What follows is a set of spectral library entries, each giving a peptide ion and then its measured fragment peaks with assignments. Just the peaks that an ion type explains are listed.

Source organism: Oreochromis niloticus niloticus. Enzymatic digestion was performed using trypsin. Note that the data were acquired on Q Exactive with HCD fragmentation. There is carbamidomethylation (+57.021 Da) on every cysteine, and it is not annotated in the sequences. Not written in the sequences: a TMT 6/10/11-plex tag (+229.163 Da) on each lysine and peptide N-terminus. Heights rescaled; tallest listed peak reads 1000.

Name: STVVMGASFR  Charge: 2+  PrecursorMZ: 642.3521
peak_mz:230.170; rel_int:1000; id:whole tag
peak_mz:175.119; rel_int:562; id:y1
peak_mz:120.081; rel_int:366; id:Imm-F
peak_mz:616.387; rel_int:243; id:b4
peak_mz:517.318; rel_int:220; id:b3
peak_mz:158.092; rel_int:187; id:y1-NH3
peak_mz:317.202; rel_int:126; id:b1
peak_mz:418.250; rel_int:126; id:b2
peak_mz:804.449; rel_int:123; id:b6
peak_mz:104.053; rel_int:113; id:Imm-M
peak_mz:289.207; rel_int:94; id:a1
peak_mz:112.087; rel_int:88; id:Imm-R-NH3
peak_mz:747.429; rel_int:86; id:b5
peak_mz:305.160; rel_int:85; id:y2-NH3
peak_mz:875.485; rel_int:80; id:b7
peak_mz:489.322; rel_int:77; id:a3
peak_mz:967.502; rel_int:76; id:y9
peak_mz:392.193; rel_int:73; id:y3-NH3
peak_mz:633.346; rel_int:68; id:p-H2O 2+
peak_mz:767.387; rel_int:66; id:y7
peak_mz:962.518; rel_int:56; id:b8
peak_mz:866.455; rel_int:49; id:y8
peak_mz:668.317; rel_int:47; id:y6
peak_mz:322.187; rel_int:44; id:y2
Probability: 0.99

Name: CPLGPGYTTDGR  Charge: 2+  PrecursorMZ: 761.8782
peak_mz:232.140; rel_int:1000; id:y2
peak_mz:230.170; rel_int:976; id:whole tag
peak_mz:390.200; rel_int:608; id:b1
peak_mz:362.206; rel_int:578; id:a1
peak_mz:1133.557; rel_int:387; id:y11
peak_mz:175.119; rel_int:220; id:y1
peak_mz:600.337; rel_int:147; id:b3
peak_mz:657.359; rel_int:140; id:b4
peak_mz:136.076; rel_int:132; id:Imm-Y
peak_mz:923.421; rel_int:121; id:y9
peak_mz:158.092; rel_int:115; id:y1-NH3
peak_mz:1291.616; rel_int:84; id:b10
peak_mz:215.113; rel_int:83; id:y2-NH3
peak_mz:112.087; rel_int:82; id:Imm-R-NH3
peak_mz:866.402; rel_int:81; id:y8
peak_mz:572.342; rel_int:78; id:a3
peak_mz:811.437; rel_int:55; id:b6
peak_mz:155.082; rel_int:52; id:internal GP
peak_mz:947.506; rel_int:52; id:a7 isotope
peak_mz:347.169; rel_int:47; id:y3
peak_mz:974.497; rel_int:46; id:b7
peak_mz:946.500; rel_int:45; id:a7
peak_mz:1036.499; rel_int:41; id:y10
peak_mz:487.254; rel_int:41; id:b2
peak_mz:549.263; rel_int:35; id:y5
peak_mz:1115.543; rel_int:31; id:y11-H2O
peak_mz:567.283; rel_int:29; id:y11 2+
peak_mz:212.103; rel_int:28; id:internal GPG
peak_mz:448.216; rel_int:27; id:y4
Probability: 0.99

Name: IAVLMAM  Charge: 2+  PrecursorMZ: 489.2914
peak_mz:513.359; rel_int:1000; id:b3
peak_mz:626.443; rel_int:913; id:b4
peak_mz:104.053; rel_int:820; id:Imm-M
peak_mz:150.058; rel_int:728; id:y1
peak_mz:230.170; rel_int:511; id:whole tag
peak_mz:414.291; rel_int:483; id:b2
peak_mz:343.254; rel_int:397; id:b1
peak_mz:221.095; rel_int:222; id:y2
peak_mz:757.484; rel_int:175; id:b5
peak_mz:315.259; rel_int:144; id:a1
peak_mz:485.365; rel_int:101; id:a3
peak_mz:203.084; rel_int:62; id:y2-H2O
peak_mz:598.448; rel_int:47; id:a4
peak_mz:386.295; rel_int:44; id:a2
peak_mz:828.513; rel_int:16; id:b6
Probability: 0.98

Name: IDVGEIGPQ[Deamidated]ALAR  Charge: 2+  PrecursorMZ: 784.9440
peak_mz:230.170; rel_int:1000; id:whole tag
peak_mz:458.281; rel_int:368; id:b2
peak_mz:175.119; rel_int:317; id:y1
peak_mz:743.414; rel_int:221; id:b5
peak_mz:315.259; rel_int:176; id:a1
peak_mz:343.254; rel_int:172; id:b1
peak_mz:1111.611; rel_int:167; id:y11
peak_mz:430.280; rel_int:147; id:y4
peak_mz:1226.642; rel_int:137; id:y12
peak_mz:913.519; rel_int:128; id:b7
peak_mz:856.498; rel_int:114; id:b6
peak_mz:1012.550; rel_int:72; id:y10
peak_mz:713.396; rel_int:61; id:y7
peak_mz:557.347; rel_int:57; id:b3
peak_mz:614.370; rel_int:55; id:b4
peak_mz:826.482; rel_int:49; id:y8
peak_mz:529.356; rel_int:48; id:a3
peak_mz:158.092; rel_int:46; id:y1-NH3
peak_mz:1210.649; rel_int:45; id:b10
peak_mz:284.124; rel_int:43; id:internal GPQ[Deamidated]
peak_mz:229.129; rel_int:42; id:y2-NH3
peak_mz:715.421; rel_int:40; id:a5
peak_mz:102.055; rel_int:37; id:Imm-E
peak_mz:298.139; rel_int:31; id:internal PQ[Deamidated]A
peak_mz:656.374; rel_int:30; id:y6
peak_mz:112.087; rel_int:30; id:Imm-R-NH3
Probability: 0.95

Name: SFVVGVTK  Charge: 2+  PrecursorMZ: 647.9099
peak_mz:230.170; rel_int:1000; id:whole tag
peak_mz:376.275; rel_int:256; id:y1
peak_mz:464.270; rel_int:217; id:b2
peak_mz:633.414; rel_int:202; id:y4
peak_mz:563.338; rel_int:192; id:b3
peak_mz:317.202; rel_int:172; id:b1
peak_mz:732.481; rel_int:142; id:y5
peak_mz:477.323; rel_int:140; id:y2
peak_mz:120.081; rel_int:123; id:Imm-F
peak_mz:662.408; rel_int:110; id:b4
peak_mz:719.429; rel_int:84; id:b5
peak_mz:901.535; rel_int:79; id:b7-H2O
peak_mz:535.344; rel_int:76; id:a3
peak_mz:436.274; rel_int:66; id:a2
peak_mz:818.496; rel_int:61; id:b6
peak_mz:289.207; rel_int:57; id:a1
peak_mz:831.552; rel_int:47; id:y6
peak_mz:576.392; rel_int:38; id:y3
peak_mz:638.904; rel_int:36; id:p-H2O 2+
peak_mz:978.614; rel_int:35; id:y7
peak_mz:790.501; rel_int:31; id:a6
Probability: 0.99